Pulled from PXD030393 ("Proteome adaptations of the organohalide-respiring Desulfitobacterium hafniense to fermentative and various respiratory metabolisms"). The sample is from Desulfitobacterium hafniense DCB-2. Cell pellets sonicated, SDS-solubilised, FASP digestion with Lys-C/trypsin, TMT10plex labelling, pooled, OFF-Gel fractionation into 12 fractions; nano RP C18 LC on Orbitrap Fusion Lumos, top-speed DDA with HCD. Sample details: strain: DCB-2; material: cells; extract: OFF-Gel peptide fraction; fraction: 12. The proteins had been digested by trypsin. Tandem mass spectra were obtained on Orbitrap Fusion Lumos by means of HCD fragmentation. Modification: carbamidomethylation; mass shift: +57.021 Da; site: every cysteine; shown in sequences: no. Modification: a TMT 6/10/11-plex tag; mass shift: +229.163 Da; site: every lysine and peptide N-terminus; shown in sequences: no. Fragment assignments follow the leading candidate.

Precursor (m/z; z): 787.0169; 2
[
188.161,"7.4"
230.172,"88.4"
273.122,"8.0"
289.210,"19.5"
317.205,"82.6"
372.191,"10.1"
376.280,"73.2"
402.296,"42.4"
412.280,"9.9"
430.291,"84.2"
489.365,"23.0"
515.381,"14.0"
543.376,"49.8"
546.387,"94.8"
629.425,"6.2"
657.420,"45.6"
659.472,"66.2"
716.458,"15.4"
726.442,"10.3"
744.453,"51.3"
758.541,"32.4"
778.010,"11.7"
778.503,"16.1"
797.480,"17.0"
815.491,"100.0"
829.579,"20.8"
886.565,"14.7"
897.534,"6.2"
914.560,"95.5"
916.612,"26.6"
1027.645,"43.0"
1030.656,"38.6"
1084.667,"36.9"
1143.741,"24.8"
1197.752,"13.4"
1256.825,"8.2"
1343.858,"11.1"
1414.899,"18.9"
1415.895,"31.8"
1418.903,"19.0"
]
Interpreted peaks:
ion	m/z
b6	815.491
b7	914.560
y3	546.387
whole tag	230.172
b2	430.291
b1	317.205
y1	376.280
y4	659.472
b5	744.453
b3	543.376
b4	657.420
b8	1027.645
a2	402.296
y8	1030.656
b9	1084.667
y5	758.541
y7	916.612
y9	1143.741
y2	489.365
y6	829.579
a1	289.210
b6-H2O	797.480
precursor-NH3++	778.503
a5	716.458
a7	886.565
a3	515.381
b10	1197.752
precursor-H2O++	778.010
b5-H2O	726.442
internal NSAV	372.191
b2-H2O	412.280
y10	1256.825
internal NSA	273.122
b7-NH3	897.534
a4	629.425
Possible identities:
1) SIINSAVIGIK (confidence 99%)
Modified residues: only the fixed ones | Formula: C66[13C]8H131N15[15N]2O19 | Precursor error: +11.2 ppm | Cleavages seen: 10 of 10 | From protein: Radical SAM domain protein (Dhaf_4178, B8FTU4) | Position in protein: 103-113 | Measured neutral mass: 1572.019 Da | Residues the ladder does not order: none